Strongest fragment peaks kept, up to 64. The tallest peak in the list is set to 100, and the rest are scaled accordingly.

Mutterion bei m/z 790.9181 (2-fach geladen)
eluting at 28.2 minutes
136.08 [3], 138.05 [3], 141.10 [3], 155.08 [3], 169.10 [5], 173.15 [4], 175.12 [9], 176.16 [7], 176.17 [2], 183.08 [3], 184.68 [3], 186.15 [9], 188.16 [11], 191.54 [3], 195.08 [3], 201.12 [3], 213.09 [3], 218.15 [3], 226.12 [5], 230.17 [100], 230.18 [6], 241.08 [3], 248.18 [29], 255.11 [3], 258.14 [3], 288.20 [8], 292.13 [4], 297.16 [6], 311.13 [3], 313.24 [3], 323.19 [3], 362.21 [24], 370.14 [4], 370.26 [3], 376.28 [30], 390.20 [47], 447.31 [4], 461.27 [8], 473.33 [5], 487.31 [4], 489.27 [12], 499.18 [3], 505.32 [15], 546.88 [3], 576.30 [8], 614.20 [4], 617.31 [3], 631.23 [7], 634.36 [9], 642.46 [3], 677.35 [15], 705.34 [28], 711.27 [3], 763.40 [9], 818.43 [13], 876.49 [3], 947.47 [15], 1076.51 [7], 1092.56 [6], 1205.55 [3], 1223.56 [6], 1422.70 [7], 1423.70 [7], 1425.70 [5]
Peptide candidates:
1. [+229.1629]-C[+57.0215]VSELEEEK[+229.1629] | 99%
Modifications: a TMT 6/10/11-plex tag on the N-terminus, carbamidomethylation on C1 and a TMT 6/10/11-plex tag on K9
Molecular formula: C61[13C]8H115N13[15N]2O24S
Monoisotopic mass: 1579.8169 Da
Mass error: +3.0 ppm
Explained intensity: 62%
Source protein: Golgin B1 (Golgb1, G3V6A8)
Residues: 1941-1949
Protein's organism: Rattus norvegicus
Residues whose order the peaks leave open: none
Annotated peaks:
230.17,cleaved tag
362.21,a1
376.28,y1
390.20,b1
461.27,a2
487.31,y2-H2O
489.27,b2
505.32,y2
576.30,b3
634.36,y3
677.35,a4
705.34,b4
763.40,y4
818.43,b5
876.49,y5
947.47,b6
1076.51,b7
1092.56,y7
1205.55,b8

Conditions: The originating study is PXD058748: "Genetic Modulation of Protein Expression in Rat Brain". The sample originates from Rattus norvegicus. Sample conditions: material: whole brain. The protein sample was treated with trypsin for digestion. Spectra were acquired by HCD fragmentation; the instrument was Orbitrap Fusion.